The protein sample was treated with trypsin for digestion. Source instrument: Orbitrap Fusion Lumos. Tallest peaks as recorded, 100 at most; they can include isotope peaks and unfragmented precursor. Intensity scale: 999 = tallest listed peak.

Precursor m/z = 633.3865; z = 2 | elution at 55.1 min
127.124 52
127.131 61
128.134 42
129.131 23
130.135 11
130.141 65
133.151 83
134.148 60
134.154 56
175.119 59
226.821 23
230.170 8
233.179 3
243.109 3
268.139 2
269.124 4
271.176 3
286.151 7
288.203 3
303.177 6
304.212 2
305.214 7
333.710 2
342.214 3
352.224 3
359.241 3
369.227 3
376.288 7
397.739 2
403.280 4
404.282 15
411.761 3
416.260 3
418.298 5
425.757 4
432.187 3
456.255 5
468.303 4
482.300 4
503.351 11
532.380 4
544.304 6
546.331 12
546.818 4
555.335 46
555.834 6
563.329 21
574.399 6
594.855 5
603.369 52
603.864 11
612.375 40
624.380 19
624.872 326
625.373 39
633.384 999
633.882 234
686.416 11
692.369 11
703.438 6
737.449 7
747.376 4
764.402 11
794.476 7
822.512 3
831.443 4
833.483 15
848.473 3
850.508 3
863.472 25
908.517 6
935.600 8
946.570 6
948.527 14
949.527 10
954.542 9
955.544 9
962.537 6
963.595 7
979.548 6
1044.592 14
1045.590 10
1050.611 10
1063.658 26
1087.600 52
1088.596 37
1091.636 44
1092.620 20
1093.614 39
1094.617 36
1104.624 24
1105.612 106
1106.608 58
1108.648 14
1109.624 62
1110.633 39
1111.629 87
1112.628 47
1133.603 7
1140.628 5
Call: (tmtpro)-LREFIQR
Estimated confidence: 99%
Calculated monoisotopic mass: 1264.7576 Da
Intensity explained: 67%
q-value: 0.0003
Stretches of unproven order: none
Peak labels:
tag reporter 127.124
tag reporter 127.131
tag reporter 128.134
tag reporter 129.131
tag reporter 130.135
tag reporter 130.141
tag reporter 133.151
tag reporter 134.148
tag reporter 134.154
y1 175.119
y2-NH3 286.151
y2 303.177
cleaved tag 305.214
y3 416.260
b1 418.298
b4++ 425.757
b5++ 482.300
b6++ 546.331
y4 563.329
b2 574.399
p-H2O++ 624.380
p-NH3++ 624.872
p-NH3++ isotope 625.373
p++ 633.384
p++ isotope 633.882
b3-NH3 686.416
y5 692.369
b3 703.438
a4 822.512
y6-NH3 831.443
b4-NH3 833.483
y6 848.473
b4 850.508
a5 935.600
b5-NH3 946.570
b5 963.595